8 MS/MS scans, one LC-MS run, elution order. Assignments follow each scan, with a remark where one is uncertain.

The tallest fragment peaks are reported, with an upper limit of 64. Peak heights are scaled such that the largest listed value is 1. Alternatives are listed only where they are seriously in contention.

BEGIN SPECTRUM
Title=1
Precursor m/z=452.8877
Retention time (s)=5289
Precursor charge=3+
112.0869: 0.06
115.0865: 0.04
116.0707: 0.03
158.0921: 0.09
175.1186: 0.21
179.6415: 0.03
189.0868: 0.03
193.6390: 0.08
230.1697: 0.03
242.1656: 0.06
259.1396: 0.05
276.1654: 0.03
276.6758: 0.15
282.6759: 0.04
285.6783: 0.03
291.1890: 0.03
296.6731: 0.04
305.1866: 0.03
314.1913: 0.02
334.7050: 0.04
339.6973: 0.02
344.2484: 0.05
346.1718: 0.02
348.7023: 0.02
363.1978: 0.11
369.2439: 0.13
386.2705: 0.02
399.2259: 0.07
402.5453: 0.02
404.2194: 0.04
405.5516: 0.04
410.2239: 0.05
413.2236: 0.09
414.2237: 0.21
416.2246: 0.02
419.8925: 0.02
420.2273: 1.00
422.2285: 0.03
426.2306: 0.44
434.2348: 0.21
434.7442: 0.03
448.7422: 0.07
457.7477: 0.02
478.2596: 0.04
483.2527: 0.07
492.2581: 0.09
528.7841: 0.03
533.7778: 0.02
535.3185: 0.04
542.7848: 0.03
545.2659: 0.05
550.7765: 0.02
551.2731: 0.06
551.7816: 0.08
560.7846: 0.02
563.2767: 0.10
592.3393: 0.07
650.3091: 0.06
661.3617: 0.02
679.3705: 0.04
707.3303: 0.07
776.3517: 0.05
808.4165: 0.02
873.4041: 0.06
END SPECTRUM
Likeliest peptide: (+229.16)-RPS(+79.97)GSEASTR [high]
Chemical formula: C48[13C]4H91N17[15N]O22P
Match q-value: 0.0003
Matched peaks:
112.09 → Imm-R-NH3
158.09 → y1-NH3
175.12 → y1
189.09 → internal-ST
193.64 → b1^2+
230.17 → whole tag
242.17 → b2^2+
259.14 → y2-NH3
276.17 → y2
276.68 → b3-H3PO4^2+
305.19 → b4-H3PO4^2+
346.17 → y3-NH3
348.70 → b5-H3PO4^2+
363.20 → y3
386.27 → b1
413.22 → b6-H3PO4^2+
416.22 → y4-H2O
420.23 → prec-H3PO4^3+
434.23 → y4
448.74 → b7-H3PO4^2+
492.26 → b8-H3PO4^2+
542.78 → b9-H3PO4^2+
545.27 → y5-H2O
563.28 → y5
650.31 → y6
873.40 → y9-H3PO4

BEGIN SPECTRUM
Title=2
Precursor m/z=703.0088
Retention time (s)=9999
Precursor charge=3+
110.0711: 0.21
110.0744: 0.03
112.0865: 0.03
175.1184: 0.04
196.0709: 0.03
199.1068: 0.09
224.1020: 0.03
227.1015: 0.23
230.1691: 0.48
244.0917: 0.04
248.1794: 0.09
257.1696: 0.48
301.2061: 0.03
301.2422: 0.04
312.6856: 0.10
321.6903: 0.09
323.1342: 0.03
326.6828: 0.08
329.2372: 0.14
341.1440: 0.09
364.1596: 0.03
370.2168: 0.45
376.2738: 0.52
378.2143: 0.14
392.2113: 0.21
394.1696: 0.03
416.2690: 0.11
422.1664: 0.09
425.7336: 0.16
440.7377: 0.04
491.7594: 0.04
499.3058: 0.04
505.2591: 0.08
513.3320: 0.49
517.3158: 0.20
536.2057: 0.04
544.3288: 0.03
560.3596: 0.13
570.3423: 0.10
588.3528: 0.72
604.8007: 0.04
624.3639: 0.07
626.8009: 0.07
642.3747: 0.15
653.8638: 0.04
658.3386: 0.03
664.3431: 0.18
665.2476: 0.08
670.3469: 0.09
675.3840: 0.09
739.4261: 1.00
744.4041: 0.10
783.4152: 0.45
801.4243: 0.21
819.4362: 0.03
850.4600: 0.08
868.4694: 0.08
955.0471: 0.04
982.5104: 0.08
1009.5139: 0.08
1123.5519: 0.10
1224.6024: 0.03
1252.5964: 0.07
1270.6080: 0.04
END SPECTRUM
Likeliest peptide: (+229.16)-VSTASS(+79.97)GPENEPEHK(+229.16) [high]
Chemical formula: C80[13C]8H142N21[15N]2O34P
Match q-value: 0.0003
Matched peaks:
110.07 → Imm-H
199.11 → internal-PE-CO
227.10 → internal-PE
230.17 → whole tag
244.09 → internal-EN
257.17 → y2^2+
301.24 → a1
312.69 → y3-H2O^2+
321.69 → y3^2+
323.13 → internal-PEN-H2O
329.24 → b1
341.14 → internal-PEN
364.16 → internal-PEH
370.22 → y4^2+
376.27 → y1
416.27 → b2
425.73 → y5-H2O^2+
491.76 → y6^2+
499.31 → b3-H2O
513.33 → y2
517.32 → b3
560.36 → a4
570.34 → b4-H2O
588.35 → b4
604.80 → y8^2+
624.36 → y3-H2O
642.37 → y3
670.35 → prec-H3PO4^3+
675.38 → b5
739.43 → y4
744.40 → b6-H3PO4
801.42 → b7-H3PO4
850.46 → y5-H2O
868.47 → y5
982.51 → y6
1270.61 → b11-H3PO4

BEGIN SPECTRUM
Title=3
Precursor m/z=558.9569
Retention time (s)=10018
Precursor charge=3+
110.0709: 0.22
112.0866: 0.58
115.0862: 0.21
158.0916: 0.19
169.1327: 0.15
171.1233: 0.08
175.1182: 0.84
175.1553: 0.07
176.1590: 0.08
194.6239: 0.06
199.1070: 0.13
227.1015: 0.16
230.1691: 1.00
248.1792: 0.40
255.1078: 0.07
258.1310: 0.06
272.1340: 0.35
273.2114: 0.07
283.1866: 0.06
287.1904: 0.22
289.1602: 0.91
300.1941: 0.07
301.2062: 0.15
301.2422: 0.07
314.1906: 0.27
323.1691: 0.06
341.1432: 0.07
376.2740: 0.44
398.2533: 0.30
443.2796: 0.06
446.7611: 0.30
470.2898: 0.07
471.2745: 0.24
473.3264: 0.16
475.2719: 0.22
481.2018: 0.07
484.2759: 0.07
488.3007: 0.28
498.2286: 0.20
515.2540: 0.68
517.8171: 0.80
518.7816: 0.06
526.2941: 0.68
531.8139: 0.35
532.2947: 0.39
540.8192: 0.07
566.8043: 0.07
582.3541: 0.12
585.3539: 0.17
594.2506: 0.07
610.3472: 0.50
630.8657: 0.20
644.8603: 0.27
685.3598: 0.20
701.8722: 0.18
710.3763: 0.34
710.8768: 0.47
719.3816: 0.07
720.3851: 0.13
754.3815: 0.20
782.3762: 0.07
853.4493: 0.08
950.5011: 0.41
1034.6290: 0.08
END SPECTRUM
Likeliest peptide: (+229.16)-GPSRPVS(+79.97)GIPENR [high]
Chemical formula: C65[13C]4H117N21[15N]O24P
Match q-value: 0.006
Matched peaks:
112.09 → Imm-R-NH3
158.09 → y1-NH3
175.12 → y1
199.11 → internal-PE-CO
227.10 → internal-PE
230.17 → whole tag
258.13 → y4^2+
272.13 → y2-NH3
287.19 → b1
289.16 → y2
314.19 → b4^2+
341.14 → internal-PEN
443.28 → a3
446.76 → b7-H3PO4^2+
471.27 → b3
475.27 → b8-H3PO4^2+
498.23 → y4-NH3
515.25 → y4
526.29 → prec-H3PO4^3+
531.81 → b9-H3PO4^2+
610.35 → b4-NH3
644.86 → b11-H3PO4^2+
685.36 → y6
754.38 → y7-H3PO4
853.45 → y8-H3PO4
950.50 → y9-H3PO4

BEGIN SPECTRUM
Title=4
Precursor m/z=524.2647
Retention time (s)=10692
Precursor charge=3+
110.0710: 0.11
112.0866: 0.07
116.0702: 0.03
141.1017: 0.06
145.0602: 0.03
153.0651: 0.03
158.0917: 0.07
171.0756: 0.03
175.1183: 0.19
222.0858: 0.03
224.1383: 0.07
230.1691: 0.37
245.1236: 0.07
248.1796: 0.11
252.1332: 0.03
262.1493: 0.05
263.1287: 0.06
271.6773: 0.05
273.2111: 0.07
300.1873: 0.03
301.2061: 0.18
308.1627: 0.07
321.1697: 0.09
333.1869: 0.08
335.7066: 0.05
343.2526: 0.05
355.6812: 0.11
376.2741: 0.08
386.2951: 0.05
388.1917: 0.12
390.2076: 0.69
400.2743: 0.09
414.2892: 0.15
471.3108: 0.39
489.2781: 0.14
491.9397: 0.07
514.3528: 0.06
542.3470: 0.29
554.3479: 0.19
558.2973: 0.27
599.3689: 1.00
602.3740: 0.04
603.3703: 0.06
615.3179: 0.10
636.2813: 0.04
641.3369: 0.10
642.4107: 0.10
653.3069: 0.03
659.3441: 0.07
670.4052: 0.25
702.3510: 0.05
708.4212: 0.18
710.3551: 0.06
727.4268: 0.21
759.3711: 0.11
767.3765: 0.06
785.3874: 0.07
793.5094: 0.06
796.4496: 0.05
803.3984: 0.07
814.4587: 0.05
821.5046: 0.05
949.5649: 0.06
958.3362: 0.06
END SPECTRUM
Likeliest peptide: (+229.16)-AIGAGAGSTS(+79.97)VGASR [fairly high]
Chemical formula: C58[13C]4H109N19[15N]O25P
Matched peaks:
112.09 → Imm-R-NH3
145.06 → internal-GS
158.09 → y1-NH3
175.12 → y1
230.17 → whole tag
245.12 → y2-NH3
262.15 → y2
273.21 → a1
301.21 → b1
333.19 → y3
386.30 → a2
390.21 → y4
414.29 → b2
471.31 → b3
489.28 → y5
514.35 → a4
542.35 → b4
558.30 → y6-H3PO4
599.37 → b5
642.41 → a6
659.34 → y7-H3PO4
670.41 → b6
727.43 → b7
796.45 → b8-H2O
803.40 → y9-H3PO4
814.46 → b8

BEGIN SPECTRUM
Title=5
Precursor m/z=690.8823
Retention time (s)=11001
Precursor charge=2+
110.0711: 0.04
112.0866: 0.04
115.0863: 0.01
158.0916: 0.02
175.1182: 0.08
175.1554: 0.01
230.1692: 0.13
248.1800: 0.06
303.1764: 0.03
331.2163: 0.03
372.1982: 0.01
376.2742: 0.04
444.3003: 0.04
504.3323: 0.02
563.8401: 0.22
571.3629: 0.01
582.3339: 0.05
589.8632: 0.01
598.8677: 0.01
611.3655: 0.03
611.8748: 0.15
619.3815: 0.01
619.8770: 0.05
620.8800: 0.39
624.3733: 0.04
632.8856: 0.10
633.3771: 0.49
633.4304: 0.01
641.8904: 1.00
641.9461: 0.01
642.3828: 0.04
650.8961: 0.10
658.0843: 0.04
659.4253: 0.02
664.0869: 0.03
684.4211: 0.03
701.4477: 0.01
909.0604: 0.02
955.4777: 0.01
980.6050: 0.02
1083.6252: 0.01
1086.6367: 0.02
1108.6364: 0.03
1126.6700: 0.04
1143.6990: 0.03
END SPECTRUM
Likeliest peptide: (+229.16)-TLTRPLS(+79.97)AGR [high]
Chemical formula: C53[13C]4H103N17[15N]O19P
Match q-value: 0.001
Matched peaks:
112.09 → Imm-R-NH3
158.09 → y1-NH3
175.12 → y1
230.17 → whole tag
303.18 → y3
331.22 → b1
372.20 → y4-H3PO4
444.30 → b2
582.33 → y6-H3PO4
641.89 → prec-H3PO4^2+
684.42 → b4-NH3
701.45 → b4
980.61 → b7-H3PO4

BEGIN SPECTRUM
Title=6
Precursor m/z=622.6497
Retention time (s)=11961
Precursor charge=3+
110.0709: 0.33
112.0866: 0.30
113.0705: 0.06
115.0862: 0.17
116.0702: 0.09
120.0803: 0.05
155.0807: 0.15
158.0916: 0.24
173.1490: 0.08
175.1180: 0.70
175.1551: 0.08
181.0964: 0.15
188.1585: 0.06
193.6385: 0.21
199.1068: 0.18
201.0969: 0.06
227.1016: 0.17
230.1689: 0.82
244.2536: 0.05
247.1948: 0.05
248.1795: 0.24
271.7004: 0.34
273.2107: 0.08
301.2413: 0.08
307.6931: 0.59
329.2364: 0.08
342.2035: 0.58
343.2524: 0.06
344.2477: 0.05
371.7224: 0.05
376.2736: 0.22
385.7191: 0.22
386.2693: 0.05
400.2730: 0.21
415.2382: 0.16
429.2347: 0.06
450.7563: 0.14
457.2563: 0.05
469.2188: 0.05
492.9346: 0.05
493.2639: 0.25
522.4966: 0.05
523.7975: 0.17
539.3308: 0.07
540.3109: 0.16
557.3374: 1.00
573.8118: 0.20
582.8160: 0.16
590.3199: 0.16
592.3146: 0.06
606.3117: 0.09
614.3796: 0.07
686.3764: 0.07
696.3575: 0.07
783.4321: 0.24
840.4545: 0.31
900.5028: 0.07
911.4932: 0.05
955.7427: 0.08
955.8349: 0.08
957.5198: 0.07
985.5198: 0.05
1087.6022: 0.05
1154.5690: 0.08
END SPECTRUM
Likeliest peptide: (+229.16)-RIDS(+79.97)SSAGPEPTLAR [fairly high]
Chemical formula: C72[13C]4H130N22[15N]O29P
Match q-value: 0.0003
Matched peaks:
112.09 → Imm-R-NH3
155.08 → internal-GP
158.09 → y1-NH3
175.12 → y1
181.10 → internal-PT-H2O
193.64 → b1^2+
199.11 → internal-PT
227.10 → internal-PE
230.17 → whole tag
307.69 → b3^2+
342.20 → b4-H3PO4^2+
385.72 → b5-H3PO4^2+
386.27 → b1
429.23 → b6-H3PO4^2+
469.22 → b6-H2O^2+
493.26 → b8-H3PO4^2+
539.33 → y5-H2O
540.31 → y5-NH3
557.34 → y5
606.31 → b10-H3PO4^2+
614.38 → b3
686.38 → y6
783.43 → y7
840.45 → y8
911.49 → y9
985.52 → b8-H3PO4
1154.57 → y12-H3PO4

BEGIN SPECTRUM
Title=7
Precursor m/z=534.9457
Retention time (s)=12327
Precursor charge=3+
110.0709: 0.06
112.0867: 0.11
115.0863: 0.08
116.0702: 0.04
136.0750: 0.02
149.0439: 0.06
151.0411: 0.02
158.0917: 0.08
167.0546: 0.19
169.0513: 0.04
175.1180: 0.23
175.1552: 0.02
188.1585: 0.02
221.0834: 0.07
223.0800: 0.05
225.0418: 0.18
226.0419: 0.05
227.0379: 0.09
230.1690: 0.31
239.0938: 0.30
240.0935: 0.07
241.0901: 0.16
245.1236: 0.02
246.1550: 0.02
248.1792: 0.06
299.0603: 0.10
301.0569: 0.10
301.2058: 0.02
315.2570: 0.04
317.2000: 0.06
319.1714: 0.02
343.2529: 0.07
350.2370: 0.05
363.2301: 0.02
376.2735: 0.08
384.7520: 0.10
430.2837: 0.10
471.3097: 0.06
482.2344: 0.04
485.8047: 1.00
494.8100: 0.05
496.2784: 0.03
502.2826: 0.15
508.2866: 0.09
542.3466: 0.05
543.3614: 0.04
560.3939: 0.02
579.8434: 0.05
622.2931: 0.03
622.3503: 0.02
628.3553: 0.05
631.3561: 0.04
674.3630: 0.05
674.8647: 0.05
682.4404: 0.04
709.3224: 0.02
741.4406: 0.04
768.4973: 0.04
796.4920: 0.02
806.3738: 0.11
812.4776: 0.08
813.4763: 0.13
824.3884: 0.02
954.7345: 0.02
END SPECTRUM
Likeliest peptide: (+229.16)-SLLRPSAS(+79.97)YGSR [medium] or (+229.16)-SLLRPS(+79.97)ASYGSR [very low]
Same sequence; the site is what is uncertain.
Matched peaks, taking the likeliest candidate:
112.09 → Imm-R-NH3
136.08 → Imm-Y
158.09 → y1-NH3
175.12 → y1
230.17 → whole tag
245.12 → y2-NH3
317.20 → b1
319.17 → y3
350.24 → b4^2+
430.28 → b2
482.23 → y4
502.28 → prec-H3PO4^3+
543.36 → b3
622.29 → y6-H3PO4
622.35 → b10-H3PO4^2+
682.44 → b4-NH3
709.32 → y7-H3PO4
806.37 → y8-H3PO4

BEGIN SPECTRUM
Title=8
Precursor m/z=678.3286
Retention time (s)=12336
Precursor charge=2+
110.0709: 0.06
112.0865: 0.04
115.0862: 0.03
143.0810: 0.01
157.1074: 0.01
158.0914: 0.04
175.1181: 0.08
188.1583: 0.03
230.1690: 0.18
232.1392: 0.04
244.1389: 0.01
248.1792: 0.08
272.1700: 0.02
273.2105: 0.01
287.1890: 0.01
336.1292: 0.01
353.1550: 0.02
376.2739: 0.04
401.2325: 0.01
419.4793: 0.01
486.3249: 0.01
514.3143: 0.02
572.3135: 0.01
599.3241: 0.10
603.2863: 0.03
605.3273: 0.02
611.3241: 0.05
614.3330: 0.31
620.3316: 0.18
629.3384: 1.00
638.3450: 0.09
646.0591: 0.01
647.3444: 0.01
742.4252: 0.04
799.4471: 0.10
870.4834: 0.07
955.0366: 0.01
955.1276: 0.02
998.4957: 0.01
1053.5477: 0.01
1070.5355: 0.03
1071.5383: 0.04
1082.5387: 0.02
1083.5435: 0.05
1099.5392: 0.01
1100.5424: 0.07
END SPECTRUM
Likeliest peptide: (+229.16)-GGGLDLGASS(+79.97)GR [medium] or (+229.16)-GGGLDLGAS(+79.97)SGR [very low]
Same sequence; the site is what is uncertain.
Matched peaks, taking the likeliest candidate:
112.09 → Imm-R-NH3
157.11 → y1-H2O
158.09 → y1-NH3
175.12 → y1
230.17 → whole tag
232.14 → y2
287.19 → b1
401.23 → b3
486.32 → a4
514.31 → b4
629.34 → b5
742.43 → b6
799.45 → b7
870.48 → b8

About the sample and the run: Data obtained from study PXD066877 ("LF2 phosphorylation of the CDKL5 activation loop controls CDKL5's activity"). The sample was sourced from Chlamydomonas reinhardtii. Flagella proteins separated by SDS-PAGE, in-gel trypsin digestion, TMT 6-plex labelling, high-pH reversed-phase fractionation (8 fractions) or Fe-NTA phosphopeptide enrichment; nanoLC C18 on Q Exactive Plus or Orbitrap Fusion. Experimental condition: method: TMT 6-plex, Q Exactive Plus. Cleaved with trypsin. Peptide fragmentation: HCD.